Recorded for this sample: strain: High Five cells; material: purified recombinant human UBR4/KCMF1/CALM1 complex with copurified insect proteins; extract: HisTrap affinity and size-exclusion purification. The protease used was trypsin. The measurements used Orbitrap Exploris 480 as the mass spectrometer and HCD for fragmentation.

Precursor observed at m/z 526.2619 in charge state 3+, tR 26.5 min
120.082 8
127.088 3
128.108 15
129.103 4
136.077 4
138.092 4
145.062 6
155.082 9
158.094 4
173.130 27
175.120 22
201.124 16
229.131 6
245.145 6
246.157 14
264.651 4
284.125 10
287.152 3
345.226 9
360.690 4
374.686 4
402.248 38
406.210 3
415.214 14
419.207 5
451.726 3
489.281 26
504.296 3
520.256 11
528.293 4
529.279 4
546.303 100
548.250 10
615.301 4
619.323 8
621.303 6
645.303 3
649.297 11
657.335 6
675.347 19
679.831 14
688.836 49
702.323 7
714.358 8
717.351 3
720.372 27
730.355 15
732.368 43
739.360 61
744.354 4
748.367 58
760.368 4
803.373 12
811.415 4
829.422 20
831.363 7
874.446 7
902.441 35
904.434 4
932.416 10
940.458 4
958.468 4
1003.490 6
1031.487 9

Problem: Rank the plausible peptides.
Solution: VTFRDEPGEGSGVAR
Match probability: 0.99

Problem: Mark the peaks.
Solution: 120.082: Imm-F, 127.088: internal PG-28, 145.062: internal GS, 155.082: internal PG, 158.094: y_1-17, 173.130: a_2, 175.120: y_1, 201.124: b_2, 229.131: y_2-17, 245.145: y_5(2+), 246.157: y_2, 264.651: y_6-18(2+), 284.125: internal EPG, 345.226: y_3, 374.686: b_6(2+), 402.248: y_4, 406.210: y_9-18(2+), 415.214: y_9(2+), 419.207: internal FRD, 451.726: b_8(2+), 489.281: y_5, 504.296: b_4, 520.256: internal TFRD, 528.293: y_6-18, 529.279: y_6-17, 546.303: y_6, 548.250: internal FRDE, 615.301: y_12(2+), 619.323: b_5, 657.335: y_7-18, 675.347: y_7, 679.831: y_13-18(2+), 688.836: y_13(2+), 714.358: y_8-18, 720.372: a_6, 730.355: b_6-18, 732.368: y_8, 739.360: y_14(2+), 748.367: b_6, 811.415: y_9-18, 829.422: y_9, 874.446: a_8, 902.441: b_8, 940.458: y_10-18, 958.468: y_10, 1003.490: a_9, 1031.487: b_9